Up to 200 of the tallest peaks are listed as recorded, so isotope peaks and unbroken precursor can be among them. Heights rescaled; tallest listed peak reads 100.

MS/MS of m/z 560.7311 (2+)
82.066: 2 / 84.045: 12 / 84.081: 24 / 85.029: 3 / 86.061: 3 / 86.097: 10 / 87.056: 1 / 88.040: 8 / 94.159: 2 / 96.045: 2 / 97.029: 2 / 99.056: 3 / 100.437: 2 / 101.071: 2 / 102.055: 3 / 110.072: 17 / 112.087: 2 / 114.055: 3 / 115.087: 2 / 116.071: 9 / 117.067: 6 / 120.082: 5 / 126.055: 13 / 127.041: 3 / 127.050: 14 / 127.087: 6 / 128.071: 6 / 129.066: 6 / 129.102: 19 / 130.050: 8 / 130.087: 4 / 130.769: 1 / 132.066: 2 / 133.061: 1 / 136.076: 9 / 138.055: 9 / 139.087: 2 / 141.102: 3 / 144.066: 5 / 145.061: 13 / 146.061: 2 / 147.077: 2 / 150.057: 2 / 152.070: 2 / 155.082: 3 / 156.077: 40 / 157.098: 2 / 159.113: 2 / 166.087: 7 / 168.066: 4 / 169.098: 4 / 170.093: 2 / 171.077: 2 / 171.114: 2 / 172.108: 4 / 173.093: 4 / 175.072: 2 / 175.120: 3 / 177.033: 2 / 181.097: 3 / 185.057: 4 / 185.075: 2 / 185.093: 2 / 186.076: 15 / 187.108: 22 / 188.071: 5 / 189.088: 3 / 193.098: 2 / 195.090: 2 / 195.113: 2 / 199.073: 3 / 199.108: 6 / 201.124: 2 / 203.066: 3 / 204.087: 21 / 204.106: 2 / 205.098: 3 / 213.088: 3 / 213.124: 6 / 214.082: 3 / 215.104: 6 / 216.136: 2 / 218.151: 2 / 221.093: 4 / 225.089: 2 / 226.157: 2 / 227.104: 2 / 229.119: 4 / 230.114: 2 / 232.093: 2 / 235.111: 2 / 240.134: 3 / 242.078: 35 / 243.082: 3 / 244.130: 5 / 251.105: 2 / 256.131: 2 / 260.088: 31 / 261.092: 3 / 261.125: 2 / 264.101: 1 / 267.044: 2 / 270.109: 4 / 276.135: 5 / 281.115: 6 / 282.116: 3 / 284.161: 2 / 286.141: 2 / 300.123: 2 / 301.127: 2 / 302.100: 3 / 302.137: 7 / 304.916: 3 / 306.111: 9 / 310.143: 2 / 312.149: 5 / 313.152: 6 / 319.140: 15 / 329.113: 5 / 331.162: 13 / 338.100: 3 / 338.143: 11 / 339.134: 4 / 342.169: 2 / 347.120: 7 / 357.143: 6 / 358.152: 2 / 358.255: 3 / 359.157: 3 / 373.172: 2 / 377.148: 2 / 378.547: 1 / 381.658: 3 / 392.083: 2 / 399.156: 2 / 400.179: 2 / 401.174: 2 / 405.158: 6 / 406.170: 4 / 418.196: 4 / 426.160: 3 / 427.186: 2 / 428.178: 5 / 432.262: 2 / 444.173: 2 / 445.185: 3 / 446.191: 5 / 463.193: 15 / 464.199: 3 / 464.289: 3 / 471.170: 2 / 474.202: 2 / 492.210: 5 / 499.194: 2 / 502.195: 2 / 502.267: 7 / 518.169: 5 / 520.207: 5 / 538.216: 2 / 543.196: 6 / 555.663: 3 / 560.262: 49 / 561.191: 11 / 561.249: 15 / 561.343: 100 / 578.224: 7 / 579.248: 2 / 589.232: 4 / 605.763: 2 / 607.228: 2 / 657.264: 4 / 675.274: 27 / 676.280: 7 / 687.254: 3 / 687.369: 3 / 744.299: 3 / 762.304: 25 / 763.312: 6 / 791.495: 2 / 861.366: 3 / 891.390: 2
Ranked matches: {"GSDVSPDGSYH": "firm, 99%"}
Chemical formula: C46H65N13O20
Monoisotopic mass: 1119.4469 Da
Precursor mass error: +0.7 ppm
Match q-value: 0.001
Organism: Hermetia illucens
Annotated peaks: y1 156.077 | b3-H2O 242.078 | b3 260.088 | y6 675.274 | y7 762.304 | immonium H 110.072 | y2 319.140 | y4 463.193 | b2-H2O 127.050 | a4 331.162 | b2 145.061 | y6²⁺ 338.143 | immonium Y 136.076 | immonium D 88.040 | y6 iso1 676.280 | y5 578.224 | int(SDV) 302.137 | a2 117.067 | int(SPDG) 357.143 | y7 iso1 763.312 | b5 446.191 | b5-H2O 428.178 | int(PDGSY) 520.207 | y3 406.170 | int(PDG) 270.109 | y6-H2O 657.264 | a5 418.196 | y8 861.366 | y7²⁺ 381.658 | y7-H2O 744.299 | b3-H2O iso1 243.082 | b4 359.157 | y4-H2O 445.185 | b3 iso1 261.092 | y4 iso1 464.199 | a3 232.093 | y2-H2O 301.127 | int(VSP) 284.161

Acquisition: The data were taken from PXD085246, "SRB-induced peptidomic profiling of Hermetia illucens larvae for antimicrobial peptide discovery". The sample material stems from Hermetia illucens. Conditions of this sample: material: whole larvae; time: fifth-instar larvae, 24 h after challenge; treatment: untreated control; extract: 8 M urea lysate, ultrafiltration filtrate (peptides). The peptides were measured without protease digestion. Fragment spectra were generated by HCD and measured on Q Exactive HF-X.